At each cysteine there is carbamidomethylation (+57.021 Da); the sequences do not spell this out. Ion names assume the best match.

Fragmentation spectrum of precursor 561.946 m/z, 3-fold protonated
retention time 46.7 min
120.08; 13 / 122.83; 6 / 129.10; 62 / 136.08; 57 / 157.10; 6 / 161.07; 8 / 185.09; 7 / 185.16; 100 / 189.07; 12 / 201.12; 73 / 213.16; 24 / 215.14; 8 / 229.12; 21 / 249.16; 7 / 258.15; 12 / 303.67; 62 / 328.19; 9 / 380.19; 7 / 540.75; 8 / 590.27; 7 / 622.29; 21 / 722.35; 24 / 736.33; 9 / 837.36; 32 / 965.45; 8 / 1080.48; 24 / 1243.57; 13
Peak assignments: 722.35: y6, 837.36: y7 +D, 965.45: y8 +K, 1080.48: y9 +D, 540.75: y9²⁺, 1243.57: y10 +Y, 622.29: y10²⁺, 736.33: y12²⁺ +DI, 213.16: b2 +LV, 328.19: b3 +D, 129.10: y1-H2O, 258.15: y2-H2O, 185.16: a2, 201.12: int. DI-CO, 229.12: int. DI, 120.08: immonium F, 136.08: immonium Y
Sequence: LVDIYDKDGQFNEK - 99%
Cleavages seen: 7 of 13
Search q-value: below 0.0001
Observed mass: 1682.816 Da

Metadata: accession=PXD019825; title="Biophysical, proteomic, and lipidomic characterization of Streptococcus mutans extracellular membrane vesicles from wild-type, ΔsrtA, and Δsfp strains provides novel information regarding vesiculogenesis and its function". Species sampled: Streptococcus mutans serotype C. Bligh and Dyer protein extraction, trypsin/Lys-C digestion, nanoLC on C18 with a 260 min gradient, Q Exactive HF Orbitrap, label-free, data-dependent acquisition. The proteins had been digested by trypsin. The spectra were recorded on Q Exactive HF.